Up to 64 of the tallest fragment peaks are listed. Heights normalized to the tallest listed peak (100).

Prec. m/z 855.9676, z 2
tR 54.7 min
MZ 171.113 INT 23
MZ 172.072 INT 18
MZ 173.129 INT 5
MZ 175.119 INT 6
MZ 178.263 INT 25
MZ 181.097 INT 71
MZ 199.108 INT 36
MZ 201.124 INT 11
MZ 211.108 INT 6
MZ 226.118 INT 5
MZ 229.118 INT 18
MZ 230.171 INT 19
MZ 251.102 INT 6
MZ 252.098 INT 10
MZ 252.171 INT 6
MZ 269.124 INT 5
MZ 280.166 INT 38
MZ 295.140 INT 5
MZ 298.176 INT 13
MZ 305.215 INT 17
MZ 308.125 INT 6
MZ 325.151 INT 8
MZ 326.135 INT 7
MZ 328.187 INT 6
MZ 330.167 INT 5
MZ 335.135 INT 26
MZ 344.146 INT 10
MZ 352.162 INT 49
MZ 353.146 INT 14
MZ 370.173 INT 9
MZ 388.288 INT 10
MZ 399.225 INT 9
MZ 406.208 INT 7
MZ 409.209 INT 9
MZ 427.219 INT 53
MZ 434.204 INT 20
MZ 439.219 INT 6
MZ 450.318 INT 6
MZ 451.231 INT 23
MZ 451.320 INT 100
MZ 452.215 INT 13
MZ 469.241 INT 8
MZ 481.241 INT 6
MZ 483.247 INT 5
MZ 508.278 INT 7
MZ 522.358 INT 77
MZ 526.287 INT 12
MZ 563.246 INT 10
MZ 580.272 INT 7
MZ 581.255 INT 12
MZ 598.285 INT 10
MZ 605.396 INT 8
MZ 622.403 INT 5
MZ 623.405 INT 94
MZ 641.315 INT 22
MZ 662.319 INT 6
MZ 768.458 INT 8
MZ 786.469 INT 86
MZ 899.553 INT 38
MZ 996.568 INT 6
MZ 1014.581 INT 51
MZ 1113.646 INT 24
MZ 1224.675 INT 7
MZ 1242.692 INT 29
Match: GNPTVEVDLYTAK[TMTpro]
Reliability: 99%
Elemental formula: C70[13C]7H124N16[15N]2O25
Calculated mass: 1709.9161 Da
Precursor neutral mass: 1709.921 Da
Ions assigned: 451.320 -> y1; 623.405 -> y3; 786.469 -> y4; 522.358 -> y2; 181.097 -> internal PT-H2O; 427.219 -> internal PTVE; 1014.581 -> y6; 352.162 -> b4-H2O; 280.166 -> internal PTV-H2O; 899.553 -> y5; 199.108 -> internal PT; 1242.692 -> y8; 1113.646 -> y7; 171.113 -> internal PT-CO; 451.231 -> b5-H2O; 641.315 -> internal PTVEVD; 229.118 -> internal VE; 172.072 -> b2; 305.215 -> cleaved tag; 353.146 -> b4-NH3; 452.215 -> b5-NH3; 298.176 -> internal PTV; 526.287 -> internal PTVEV; 581.255 -> b6-NH3; 201.124 -> internal TV; 598.285 -> b6; 344.146 -> internal EVD; 252.098 -> b3-NH3; 370.173 -> b4; 768.458 -> y4-H2O; 469.241 -> b5; 605.396 -> y3-H2O; 1224.675 -> y8-H2O; 580.272 -> b6-H2O; 326.135 -> internal EVD-H2O; 328.187 -> internal VEV; 211.108 -> internal VE-H2O; 996.568 -> y6-H2O; 330.167 -> internal TVE; 173.129 -> internal TV-CO; 269.124 -> b3

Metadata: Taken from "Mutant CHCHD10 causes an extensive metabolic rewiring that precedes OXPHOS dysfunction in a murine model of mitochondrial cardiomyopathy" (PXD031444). The sample is from Mus musculus. The sample: material: heart. Proteins were subjected to digestion with trypsin. Run on Orbitrap Fusion Lumos, fragmented with HCD.